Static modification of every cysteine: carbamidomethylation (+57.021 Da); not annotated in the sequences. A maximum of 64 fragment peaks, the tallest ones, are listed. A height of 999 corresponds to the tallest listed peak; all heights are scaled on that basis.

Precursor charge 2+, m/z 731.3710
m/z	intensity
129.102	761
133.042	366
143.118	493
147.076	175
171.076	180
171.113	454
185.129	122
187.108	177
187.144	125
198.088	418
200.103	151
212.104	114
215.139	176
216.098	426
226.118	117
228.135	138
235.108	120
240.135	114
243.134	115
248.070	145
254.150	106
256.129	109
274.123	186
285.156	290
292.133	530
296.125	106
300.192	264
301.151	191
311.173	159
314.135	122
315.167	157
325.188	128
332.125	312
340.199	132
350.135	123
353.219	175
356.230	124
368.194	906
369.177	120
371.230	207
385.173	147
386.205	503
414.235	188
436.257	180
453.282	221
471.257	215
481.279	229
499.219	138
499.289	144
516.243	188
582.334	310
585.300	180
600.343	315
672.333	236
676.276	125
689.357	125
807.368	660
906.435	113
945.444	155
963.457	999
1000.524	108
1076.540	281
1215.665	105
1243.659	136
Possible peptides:
- GLNTIGVKADNSCL, 0.99
Molecular formula: C60H104N18O22S; Calculated mass: 1460.7293 Da; Mass error: -1.3 ppm; Share of listed intensity explained: 46%; Organism: Caenorhabditis elegans; Neutral mass: 1460.727 Da; Residues whose order the peaks leave open: G1-L2, K8-S12, C13-L14
Explained peaks:
* 292.133 = y2
* 807.368 = y7
* 906.435 = y8
* 963.457 = y9
* 1076.540 = y10
* 171.113 = b2
* 285.156 = b3
* 386.205 = b4
* 499.289 = b5
* 274.123 = y2-H2O
* 945.444 = y9-H2O
* 368.194 = b4-H2O
* 369.177 = b4-NH3
* 481.279 = b5-H2O
* 143.118 = a2
* 315.167 = int(KAD)
* 356.230 = int(GVKA)
* 371.230 = int(TIGV)
* 414.235 = int(VKAD)
* 133.042 = Imm-C(cam)

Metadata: The sample was prepared from Caenorhabditis elegans. The study asks whether the disordered C-terminal domain of the synaptonemal complex protein SYP-4 carries phosphorylation sites that regulate meiotic crossovers in C. elegans. HA-tagged SYP-4 was immunoprecipitated from meiotic nuclei of synchronised young adults (three biological replicates; two trypsin-digested, one chymotrypsin-digested) and analysed for phosphosites. There are no treatment or genotype comparisons. Conditions of this sample: strain: syp-4::ha(ie29); gfp::cosa-1(meIs8); genotype: HA-tagged SYP-4, GFP-tagged COSA-1; material: meiotic nuclei from germline; time: young adult (48 hours after L1); medium: peptone-enriched nematode growth medium with E. coli OP50; treatment: bait: anti-HA antibody (SYP-4::HA); extract: anti-HA immunoprecipitation, in-gel digestion. Proteins were subjected to digestion with chymotrypsin.